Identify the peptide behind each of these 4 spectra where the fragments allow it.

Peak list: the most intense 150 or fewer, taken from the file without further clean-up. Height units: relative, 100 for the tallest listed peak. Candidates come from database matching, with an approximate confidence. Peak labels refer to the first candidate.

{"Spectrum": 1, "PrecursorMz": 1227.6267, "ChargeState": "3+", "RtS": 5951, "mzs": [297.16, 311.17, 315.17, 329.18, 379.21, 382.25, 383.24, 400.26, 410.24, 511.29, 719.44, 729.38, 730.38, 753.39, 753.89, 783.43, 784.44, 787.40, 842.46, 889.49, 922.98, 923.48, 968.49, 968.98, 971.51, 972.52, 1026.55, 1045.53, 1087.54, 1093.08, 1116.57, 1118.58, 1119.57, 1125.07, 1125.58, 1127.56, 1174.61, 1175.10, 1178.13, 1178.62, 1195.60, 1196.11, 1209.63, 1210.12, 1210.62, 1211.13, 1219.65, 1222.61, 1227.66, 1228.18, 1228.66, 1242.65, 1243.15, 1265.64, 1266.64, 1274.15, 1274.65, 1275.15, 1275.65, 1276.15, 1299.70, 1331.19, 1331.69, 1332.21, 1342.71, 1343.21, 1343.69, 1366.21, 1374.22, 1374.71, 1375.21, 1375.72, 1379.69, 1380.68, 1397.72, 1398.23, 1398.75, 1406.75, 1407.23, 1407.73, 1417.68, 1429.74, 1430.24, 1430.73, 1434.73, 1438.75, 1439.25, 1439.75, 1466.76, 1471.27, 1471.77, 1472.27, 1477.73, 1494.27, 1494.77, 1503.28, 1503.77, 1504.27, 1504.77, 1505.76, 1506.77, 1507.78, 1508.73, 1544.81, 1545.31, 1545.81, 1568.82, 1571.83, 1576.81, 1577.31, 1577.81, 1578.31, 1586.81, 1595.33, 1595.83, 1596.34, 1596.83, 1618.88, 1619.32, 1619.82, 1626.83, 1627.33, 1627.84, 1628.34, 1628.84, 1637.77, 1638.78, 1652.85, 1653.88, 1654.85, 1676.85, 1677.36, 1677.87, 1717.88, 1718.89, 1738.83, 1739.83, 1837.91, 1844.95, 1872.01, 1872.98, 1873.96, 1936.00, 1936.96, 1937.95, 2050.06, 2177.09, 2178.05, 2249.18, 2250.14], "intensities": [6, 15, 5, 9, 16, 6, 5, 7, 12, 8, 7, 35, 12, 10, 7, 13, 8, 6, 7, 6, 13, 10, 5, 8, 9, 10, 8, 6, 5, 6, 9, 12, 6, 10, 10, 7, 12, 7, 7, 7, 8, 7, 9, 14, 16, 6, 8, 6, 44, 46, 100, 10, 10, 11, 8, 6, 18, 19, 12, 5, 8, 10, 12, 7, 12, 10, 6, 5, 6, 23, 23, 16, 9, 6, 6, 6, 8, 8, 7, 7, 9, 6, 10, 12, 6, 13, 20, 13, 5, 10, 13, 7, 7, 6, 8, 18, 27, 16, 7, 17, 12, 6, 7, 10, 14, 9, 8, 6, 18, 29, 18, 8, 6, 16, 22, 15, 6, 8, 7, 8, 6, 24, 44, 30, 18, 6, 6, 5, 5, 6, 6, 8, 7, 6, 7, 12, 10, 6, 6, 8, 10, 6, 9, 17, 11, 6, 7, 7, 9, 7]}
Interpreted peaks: 383.24 [y3 +HVK], 783.43 [y6 +RPM[+15.9949]], 1045.53 [y8 +FD], 1571.83 [y13], 1936.96 [y16 +SMF], 968.98 [y16²⁺], 2050.06 [y17 +I], 2249.18 [y19 +QA], 1125.07 [y19²⁺], 1174.61 [y20²⁺ +V], 1274.65 [y22²⁺ +EA], 1331.19 [y23²⁺ +I], 1374.71 [y24²⁺ +S], 1438.75 [y25²⁺ +Q], 1503.28 [y26²⁺ +E], 1576.81 [y27²⁺ +F], 1627.33 [y28²⁺ +T], 1676.85 [y29²⁺ +V], 329.18 [b4], 719.44 [y6-CH4SO], 1093.08 [y19-CH4SO²⁺], 1242.65 [y22-CH4SO²⁺], 1265.64 [y22-H2O²⁺], 1342.71 [y24-CH4SO²⁺], 1366.21 [y24-NH3²⁺], 1406.75 [y25-CH4SO²⁺], 1429.74 [y25-H2O²⁺], 1494.27 [y26-H2O²⁺], 311.17 [b4-H2O], 410.24 [b5-H2O], 511.29 [b6-H2O], 787.40 [b8-H2O], 1116.57 [b11-NH3], 784.44 [y6+i], 1125.58 [y19²⁺+i], 1175.10 [y20²⁺+i], 1243.15 [y22-CH4SO²⁺+i], 1275.15 [y22²⁺+i], 1275.65 [y22²⁺+2i], 1276.15 [y22²⁺+3i], 1331.69 [y23²⁺+i], 1343.21 [y24-CH4SO²⁺+i], 1375.21 [y24²⁺+i], 1375.72 [y24²⁺+2i], 1430.24 [y25-H2O²⁺+i], 1430.73 [y25-H2O²⁺+2i], 1439.25 [y25²⁺+i], 1439.75 [y25²⁺+2i], 1494.77 [y26-H2O²⁺+i], 1503.77 [y26²⁺+i], 1504.27 [y26²⁺+2i], 1504.77 [y26²⁺+3i], 1577.31 [y27²⁺+i], 1577.81 [y27²⁺+2i], 1578.31 [y27²⁺+3i], 1627.84 [y28²⁺+i], 1628.34 [y28²⁺+2i], 1628.84 [y28²⁺+3i], 1677.36 [y29²⁺+i], 1677.87 [y29²⁺+2i], 1937.95 [y16+i]
Top hit: GIGTVTFEQSIEAVQAISMFN[+0.9840]GQLLFDRPM[+15.9949]HVK, 95%
Molecular formula: C164H258N42O50S2 | Residues whose order the peaks leave open: G1-T4, E12-A13, Q15-A16, S18-F20, N21-L25, F26-D27, R28-M30, H31-K33

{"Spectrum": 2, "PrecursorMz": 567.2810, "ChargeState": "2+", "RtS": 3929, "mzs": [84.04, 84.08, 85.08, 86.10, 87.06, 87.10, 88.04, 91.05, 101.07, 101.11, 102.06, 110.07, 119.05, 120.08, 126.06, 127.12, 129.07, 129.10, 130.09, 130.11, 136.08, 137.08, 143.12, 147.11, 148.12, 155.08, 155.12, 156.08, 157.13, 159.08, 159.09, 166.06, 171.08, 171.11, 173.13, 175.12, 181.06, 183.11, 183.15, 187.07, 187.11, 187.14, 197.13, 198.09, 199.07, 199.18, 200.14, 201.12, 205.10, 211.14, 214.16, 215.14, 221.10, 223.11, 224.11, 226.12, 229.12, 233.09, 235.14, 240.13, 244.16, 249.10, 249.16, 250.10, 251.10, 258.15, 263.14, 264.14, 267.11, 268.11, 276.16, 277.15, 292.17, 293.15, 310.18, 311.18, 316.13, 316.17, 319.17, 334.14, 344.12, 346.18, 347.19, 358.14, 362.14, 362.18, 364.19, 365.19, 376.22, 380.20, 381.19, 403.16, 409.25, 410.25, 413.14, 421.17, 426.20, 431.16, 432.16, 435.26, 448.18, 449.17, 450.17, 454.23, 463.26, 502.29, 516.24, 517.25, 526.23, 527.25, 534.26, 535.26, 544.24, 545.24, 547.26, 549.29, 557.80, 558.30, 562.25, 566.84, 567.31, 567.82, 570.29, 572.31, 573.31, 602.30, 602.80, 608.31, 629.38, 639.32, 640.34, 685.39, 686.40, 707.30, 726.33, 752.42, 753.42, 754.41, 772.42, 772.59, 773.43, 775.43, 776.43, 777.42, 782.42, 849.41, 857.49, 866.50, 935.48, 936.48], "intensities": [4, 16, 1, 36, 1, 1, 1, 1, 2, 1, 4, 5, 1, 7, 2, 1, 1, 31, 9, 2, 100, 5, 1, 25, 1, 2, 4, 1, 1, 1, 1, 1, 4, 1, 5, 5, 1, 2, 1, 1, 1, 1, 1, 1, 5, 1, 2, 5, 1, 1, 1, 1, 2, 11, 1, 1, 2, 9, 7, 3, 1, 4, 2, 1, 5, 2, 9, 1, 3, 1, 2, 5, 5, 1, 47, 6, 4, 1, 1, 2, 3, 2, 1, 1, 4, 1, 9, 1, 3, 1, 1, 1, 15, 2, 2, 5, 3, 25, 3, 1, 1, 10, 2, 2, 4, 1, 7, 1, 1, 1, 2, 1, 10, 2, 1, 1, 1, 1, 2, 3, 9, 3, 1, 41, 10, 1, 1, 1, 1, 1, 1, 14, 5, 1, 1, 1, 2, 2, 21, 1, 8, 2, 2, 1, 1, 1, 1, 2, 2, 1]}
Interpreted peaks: 147.11 [y1 +K], 310.18 [y2 +Y], 409.25 [y3 +V], 572.31 [y4 +Y], 685.39 [y5 +I], 772.42 [y6 +S], 935.48 [y7 +Y], 199.07 [b2 +[-18.0106]-ES], 362.14 [b3 +Y], 449.17 [b4 +S], 562.25 [b5 +I], 129.10 [y1-H2O], 130.09 [y1-NH3], 292.17 [y2-H2O], 293.15 [y2-NH3], 754.41 [y6-H2O], 181.06 [b2-H2O], 344.12 [b3-H2O], 431.16 [b4-H2O], 544.24 [b5-H2O], 707.30 [b6-H2O], 84.04 [a1], 171.08 [a2], 334.14 [a3], 421.17 [a4], 534.26 [a5], 173.13 [internal SI-CO], 183.11 [internal SI-H2O], 201.12 [internal SI], 223.11 [internal SY-CO], 233.09 [internal SY-H2O], 235.14 [internal YV-CO], 249.16 [internal IY-CO], 251.10 [internal SY], 263.14 [internal YV], 277.15 [internal IY], 346.18 [internal YSI-H2O], 364.19 [internal YSI], 376.22 [internal IYV], 426.20 [internal YVY], 463.26 [internal SIYV], 527.25 [internal YSIY], 84.08 [imm(K-NH3)], 86.10 [imm(L/I)], 101.11 [imm(K)], 102.06 [imm(E)], 136.08 [imm(Y)], 85.08 [imm(K-NH3)+i], 87.10 [imm(L/I)+i], 130.11 [y1-H2O+i], 137.08 [imm(Y)+i], 148.12 [y1+i], 224.11 [internal SY-CO+i], 264.14 [internal YV+i], 311.18 [y2+i], 365.19 [internal YSI+i], 410.25 [y3+i], 432.16 [b4-H2O+i], 450.17 [b4+i], 545.24 [b5-H2O+i], 573.31 [y4+i], 686.40 [y5+i], 773.43 [y6+i], 936.48 [y7+i]
Top hit: [-18.0106]-ESYSIYVYK, 75%

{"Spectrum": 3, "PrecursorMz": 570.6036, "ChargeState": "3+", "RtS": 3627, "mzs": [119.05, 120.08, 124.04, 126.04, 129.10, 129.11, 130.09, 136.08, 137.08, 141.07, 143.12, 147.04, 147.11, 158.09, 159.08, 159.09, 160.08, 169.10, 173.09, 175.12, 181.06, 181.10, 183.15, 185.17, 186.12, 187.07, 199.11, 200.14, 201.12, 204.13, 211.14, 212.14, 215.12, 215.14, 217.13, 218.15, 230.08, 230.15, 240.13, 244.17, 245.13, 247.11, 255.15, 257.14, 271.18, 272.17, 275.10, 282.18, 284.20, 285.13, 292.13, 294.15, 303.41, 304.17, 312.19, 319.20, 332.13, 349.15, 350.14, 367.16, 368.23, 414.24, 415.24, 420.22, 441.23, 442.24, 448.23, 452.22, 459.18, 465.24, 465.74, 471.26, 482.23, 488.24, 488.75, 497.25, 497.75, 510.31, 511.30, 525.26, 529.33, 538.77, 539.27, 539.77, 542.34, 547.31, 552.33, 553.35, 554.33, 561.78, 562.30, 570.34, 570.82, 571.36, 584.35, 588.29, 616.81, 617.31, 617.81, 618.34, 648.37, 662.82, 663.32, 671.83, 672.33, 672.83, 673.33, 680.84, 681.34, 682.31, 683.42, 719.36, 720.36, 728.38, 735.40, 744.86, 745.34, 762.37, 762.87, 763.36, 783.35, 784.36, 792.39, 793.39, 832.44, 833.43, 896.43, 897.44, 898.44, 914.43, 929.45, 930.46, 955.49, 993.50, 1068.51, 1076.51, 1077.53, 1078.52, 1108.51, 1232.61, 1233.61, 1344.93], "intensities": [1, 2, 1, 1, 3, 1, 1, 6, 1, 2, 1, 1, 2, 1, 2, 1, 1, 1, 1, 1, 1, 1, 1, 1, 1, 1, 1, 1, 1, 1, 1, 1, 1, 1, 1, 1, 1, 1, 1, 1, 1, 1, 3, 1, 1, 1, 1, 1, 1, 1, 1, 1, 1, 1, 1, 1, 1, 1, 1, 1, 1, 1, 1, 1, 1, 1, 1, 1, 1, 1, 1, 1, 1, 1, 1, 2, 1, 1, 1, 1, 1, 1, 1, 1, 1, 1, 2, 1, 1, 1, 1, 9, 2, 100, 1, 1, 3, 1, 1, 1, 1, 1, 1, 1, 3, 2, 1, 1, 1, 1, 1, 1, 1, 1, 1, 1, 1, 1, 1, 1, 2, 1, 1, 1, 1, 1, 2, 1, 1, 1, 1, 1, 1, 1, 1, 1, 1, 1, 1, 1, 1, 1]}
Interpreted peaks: 147.11 [y1 +K], 218.15 [y2 +A], 319.20 [y3 +T], 448.23 [y4 +E], 547.31 [y5 +V], 618.34 [y6 +A], 792.39 [y7 +C[+71.0371]], 929.45 [y8 +H], 1076.51 [y9 +F], 538.77 [y9²⁺], 588.29 [y10²⁺ +V], 1232.61 [y11 +G], 616.81 [y11²⁺], 680.84 [y12²⁺ +Q], 762.37 [y13²⁺ +Y], 187.07 [b2 +GE], 350.14 [b3 +Y], 129.10 [y1-H2O], 130.09 [y1-NH3], 200.14 [y2-H2O], 201.12 [y2-NH3], 671.83 [y12-H2O²⁺], 672.33 [y12-NH3²⁺], 332.13 [b3-H2O], 159.08 [a2], 349.15 [internal YQG], 441.23 [internal GVFH], 459.18 [internal FHC[+71.0371]], 120.08 [imm(F)], 136.08 [imm(Y)], 137.08 [imm(Y)+i], 160.08 [a2+i], 539.27 [y9²⁺+i], 539.77 [y9²⁺+2i], 617.31 [y11²⁺+i], 617.81 [y11²⁺+2i], 672.83 [y12-NH3²⁺+i], 673.33 [y12-NH3²⁺+2i], 762.87 [y13²⁺+i], 793.39 [y7+i], 930.46 [y8+i], 1233.61 [y11+i]
Top hit: GEYQGVFHC[+71.0371]AVETAK, 90%
Molecular formula: C75H112N20O24S | Residues whose order the peaks leave open: G1-E2

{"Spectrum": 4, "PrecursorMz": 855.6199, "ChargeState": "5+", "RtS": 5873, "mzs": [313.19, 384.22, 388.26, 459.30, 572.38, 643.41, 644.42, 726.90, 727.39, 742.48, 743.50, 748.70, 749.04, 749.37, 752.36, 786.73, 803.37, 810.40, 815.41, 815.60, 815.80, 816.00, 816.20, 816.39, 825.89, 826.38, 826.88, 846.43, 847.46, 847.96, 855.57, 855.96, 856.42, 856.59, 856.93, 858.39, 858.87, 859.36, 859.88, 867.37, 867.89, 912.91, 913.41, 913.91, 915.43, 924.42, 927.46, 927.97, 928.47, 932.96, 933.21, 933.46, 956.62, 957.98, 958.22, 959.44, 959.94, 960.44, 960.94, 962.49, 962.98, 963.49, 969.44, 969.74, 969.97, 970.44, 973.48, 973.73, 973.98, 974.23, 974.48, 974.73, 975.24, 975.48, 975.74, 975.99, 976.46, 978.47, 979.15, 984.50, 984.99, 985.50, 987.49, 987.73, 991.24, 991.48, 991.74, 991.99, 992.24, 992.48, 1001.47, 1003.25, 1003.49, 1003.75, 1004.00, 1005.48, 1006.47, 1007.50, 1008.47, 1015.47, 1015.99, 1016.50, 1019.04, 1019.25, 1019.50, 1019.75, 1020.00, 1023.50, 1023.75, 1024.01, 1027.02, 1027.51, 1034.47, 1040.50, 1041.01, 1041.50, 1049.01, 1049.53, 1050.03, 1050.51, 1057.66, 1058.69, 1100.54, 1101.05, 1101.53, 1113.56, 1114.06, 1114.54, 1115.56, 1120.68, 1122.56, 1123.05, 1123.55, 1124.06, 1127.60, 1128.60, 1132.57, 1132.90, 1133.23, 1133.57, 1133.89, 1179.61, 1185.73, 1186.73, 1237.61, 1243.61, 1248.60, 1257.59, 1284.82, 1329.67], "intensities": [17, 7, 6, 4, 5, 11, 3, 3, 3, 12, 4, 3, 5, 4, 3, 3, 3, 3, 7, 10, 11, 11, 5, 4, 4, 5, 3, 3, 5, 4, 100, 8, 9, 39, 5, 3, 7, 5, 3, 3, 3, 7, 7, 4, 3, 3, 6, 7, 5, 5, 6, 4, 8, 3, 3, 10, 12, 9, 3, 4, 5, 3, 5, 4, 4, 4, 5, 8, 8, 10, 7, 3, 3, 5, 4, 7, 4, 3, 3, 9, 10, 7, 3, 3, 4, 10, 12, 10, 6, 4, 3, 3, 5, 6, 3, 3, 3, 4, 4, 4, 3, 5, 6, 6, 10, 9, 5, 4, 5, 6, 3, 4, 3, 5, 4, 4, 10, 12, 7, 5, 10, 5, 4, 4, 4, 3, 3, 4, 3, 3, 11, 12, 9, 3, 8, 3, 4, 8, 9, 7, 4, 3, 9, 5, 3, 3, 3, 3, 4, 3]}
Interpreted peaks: -
Top hit: unidentified

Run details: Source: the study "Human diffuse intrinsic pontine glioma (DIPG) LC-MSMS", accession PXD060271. The sample is from Homo sapiens. The digest was prepared with trypsin. Spectra were acquired by HCD fragmentation; the instrument was Q Exactive HF.